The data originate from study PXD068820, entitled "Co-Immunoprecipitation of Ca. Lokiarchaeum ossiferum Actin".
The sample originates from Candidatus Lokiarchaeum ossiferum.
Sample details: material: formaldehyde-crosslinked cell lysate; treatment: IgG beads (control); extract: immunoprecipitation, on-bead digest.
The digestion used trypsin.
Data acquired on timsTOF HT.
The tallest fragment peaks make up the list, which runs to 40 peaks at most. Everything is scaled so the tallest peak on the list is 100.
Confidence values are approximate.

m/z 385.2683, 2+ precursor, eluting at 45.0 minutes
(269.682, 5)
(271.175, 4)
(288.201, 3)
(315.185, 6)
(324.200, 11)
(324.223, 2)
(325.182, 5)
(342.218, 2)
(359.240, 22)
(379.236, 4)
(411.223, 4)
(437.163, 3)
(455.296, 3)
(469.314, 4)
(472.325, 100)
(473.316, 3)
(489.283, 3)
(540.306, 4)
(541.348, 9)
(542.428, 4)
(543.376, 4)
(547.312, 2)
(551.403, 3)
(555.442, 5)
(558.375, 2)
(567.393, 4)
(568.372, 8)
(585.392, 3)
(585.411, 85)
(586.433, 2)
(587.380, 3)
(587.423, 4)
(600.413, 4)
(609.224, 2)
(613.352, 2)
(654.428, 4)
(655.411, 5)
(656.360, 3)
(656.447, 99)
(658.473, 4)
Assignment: LAILAIR
Certainty: 99%
Molecular formula: C36H68N10O8 | Precursor error: -0.1 ppm | Explained intensity: 71% | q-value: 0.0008 | Protein's organism: Candidatus Lokiarchaeum | Order not shown by the fragments: I6-R7
Marked peaks: 271.175 y2-NH3; 288.201 y2; 342.218 y3-NH3; 359.240 y3; 455.296 y4-NH3; 472.325 y4; 585.411 y5; 656.447 y6